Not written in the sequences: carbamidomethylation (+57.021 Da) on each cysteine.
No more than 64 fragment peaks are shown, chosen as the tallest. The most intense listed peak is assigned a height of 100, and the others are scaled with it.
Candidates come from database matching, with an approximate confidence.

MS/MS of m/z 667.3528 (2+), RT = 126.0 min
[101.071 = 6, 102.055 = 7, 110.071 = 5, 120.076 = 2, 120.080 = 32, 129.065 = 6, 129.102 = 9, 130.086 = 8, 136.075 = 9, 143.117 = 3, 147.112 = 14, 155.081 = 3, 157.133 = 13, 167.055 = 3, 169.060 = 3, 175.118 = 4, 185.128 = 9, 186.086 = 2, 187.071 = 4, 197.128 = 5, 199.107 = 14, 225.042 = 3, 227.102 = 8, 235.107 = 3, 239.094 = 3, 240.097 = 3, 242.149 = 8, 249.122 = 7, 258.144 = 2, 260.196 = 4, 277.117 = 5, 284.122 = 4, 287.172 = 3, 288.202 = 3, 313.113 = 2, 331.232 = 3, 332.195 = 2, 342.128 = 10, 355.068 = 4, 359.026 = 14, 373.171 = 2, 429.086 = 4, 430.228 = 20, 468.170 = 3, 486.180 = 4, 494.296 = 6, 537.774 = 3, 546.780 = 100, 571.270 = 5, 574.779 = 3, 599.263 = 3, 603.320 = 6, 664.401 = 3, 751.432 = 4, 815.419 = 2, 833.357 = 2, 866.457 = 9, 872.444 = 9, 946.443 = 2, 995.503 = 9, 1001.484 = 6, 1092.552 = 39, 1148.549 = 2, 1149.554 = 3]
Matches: {"GAIPEDSGIYAIK": 0.99}
Precursor mass error: -1.1 ppm
Bond coverage: 10 of 12
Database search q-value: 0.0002
From protein: Prion-like-, putative (Bma-ketn-1, A0A4E9FQM8)
Protein positions: 1464-1476
Taxon: Brugia malayi
Ions assigned: y1 (147.112), y2 (260.196), y3 (331.232), y4 (494.296), y6 (664.401), y7 (751.432), y8 (866.457), y9 (995.503), y10 (1092.552), y10++ (546.780), y11++ (603.320), b2 (129.065), b3 (242.149), y1-H2O (129.102), y1-NH3 (130.086), y10-H2O++ (537.774), a2 (101.071), internal-AI-CO (157.133), internal-AI (185.128), internal-PE-CO (199.107), internal-PE (227.102), internal-YA (235.107), internal-SGI (258.144), internal-PED (342.128), internal-DSGI (373.171), internal-PEDSG (486.180), internal-PEDSGI (599.263), imm E (102.055), imm Y (136.075)

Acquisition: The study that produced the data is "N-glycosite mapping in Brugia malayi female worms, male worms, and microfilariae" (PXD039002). The sample is from Brugia malayi. The sample: material: whole worms; time: adult male; treatment: PNGase F deglycosylation in 18O water; extract: total tryptic peptides (no enrichment). The peptides come from proteins digested with trypsin. Source instrument: Q Exactive.